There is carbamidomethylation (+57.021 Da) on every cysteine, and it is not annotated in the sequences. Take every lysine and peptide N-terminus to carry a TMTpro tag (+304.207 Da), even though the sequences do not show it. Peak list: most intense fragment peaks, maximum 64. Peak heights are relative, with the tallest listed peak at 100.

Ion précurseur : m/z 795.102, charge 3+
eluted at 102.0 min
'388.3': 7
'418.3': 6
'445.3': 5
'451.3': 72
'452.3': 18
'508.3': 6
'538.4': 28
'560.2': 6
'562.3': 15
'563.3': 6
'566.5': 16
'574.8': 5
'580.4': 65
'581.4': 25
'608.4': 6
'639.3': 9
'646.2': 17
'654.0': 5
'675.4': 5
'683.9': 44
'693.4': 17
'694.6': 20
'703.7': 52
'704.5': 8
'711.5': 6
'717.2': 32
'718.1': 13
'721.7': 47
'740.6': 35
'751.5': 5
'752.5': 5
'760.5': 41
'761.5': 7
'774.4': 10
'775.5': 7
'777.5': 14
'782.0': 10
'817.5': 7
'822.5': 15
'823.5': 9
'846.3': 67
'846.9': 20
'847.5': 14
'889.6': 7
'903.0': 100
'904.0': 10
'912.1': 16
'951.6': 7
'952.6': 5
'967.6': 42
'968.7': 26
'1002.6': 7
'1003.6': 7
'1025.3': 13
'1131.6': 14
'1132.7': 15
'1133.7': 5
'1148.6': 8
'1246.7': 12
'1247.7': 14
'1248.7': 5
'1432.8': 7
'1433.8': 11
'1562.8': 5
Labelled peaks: 451.3 y1 | 580.4 y2 | 693.4 y3 | 822.5 y4 | 951.6 y5 | 418.3 b1 | 774.4 b5 | 889.6 b6 | 445.3 b6^2 | 1002.6 b7 | 1131.6 b8 | 566.5 b8^2 | 1246.7 b9 | 1432.8 b10 | 717.2 b10^2 | 846.3 b12^2 | 562.3 y2-H2O or a3 | 452.3 y1 13C | 581.4 y2 13C | 823.5 y4 13C | 952.6 y5 13C
Proposed peptide: LTALADLEDWEELEK (prob. 99%)
Modified residues: only the fixed ones | Formula: C95[13C]14H173N19[15N]4O35 | Calculated monoisotopic mass: 2382.2816 Da | Bonds covered: 11 of 14 | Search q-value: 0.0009 | Measured neutral mass: 2382.284 Da

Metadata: The sample is from Homo sapiens. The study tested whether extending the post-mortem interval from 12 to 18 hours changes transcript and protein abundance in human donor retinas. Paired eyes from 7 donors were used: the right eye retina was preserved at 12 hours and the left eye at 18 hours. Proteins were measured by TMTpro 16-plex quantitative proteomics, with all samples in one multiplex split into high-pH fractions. The sample: material: retina (macular punch inferior to fovea); mixed in multiplex: post-mortem interval 12 h and 18 h, 7 donors; fraction: high pH fraction 25% acetonitrile. The digestion used trypsin. Fragmentation was carried out by CID, with Orbitrap Eclipse as the instrument. Fragment tolerance: 0.5 m/z.